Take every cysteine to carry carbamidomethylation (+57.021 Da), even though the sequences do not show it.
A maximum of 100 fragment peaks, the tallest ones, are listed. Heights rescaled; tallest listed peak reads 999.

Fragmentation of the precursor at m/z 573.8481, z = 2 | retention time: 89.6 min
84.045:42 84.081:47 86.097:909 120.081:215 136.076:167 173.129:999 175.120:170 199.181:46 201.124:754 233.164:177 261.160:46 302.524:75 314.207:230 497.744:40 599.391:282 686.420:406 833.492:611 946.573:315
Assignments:
* 175.120 = y1 +R
* 599.391 = y5
* 686.420 = y6 +S
* 833.492 = y7 +F
* 946.573 = y8 +L
* 201.124 = b2 +SL
* 314.207 = b3 +L
* 173.129 = a2
* 233.164 = internal LF-CO
* 261.160 = internal LF
* 86.097 = immonium L/I
* 120.081 = immonium F
Candidate: SLLFSPLTIR
Confidence in the match: moderate
Alternative assignments: SILFSPLTIR (very weak)
Measured neutral mass: 1145.682 Da

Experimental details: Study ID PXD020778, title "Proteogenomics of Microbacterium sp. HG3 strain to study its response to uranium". Sample species: Microbacterium sp. The sample: strain: HG3. Protease: trypsin. Acquisition instrument: Q Exactive HF.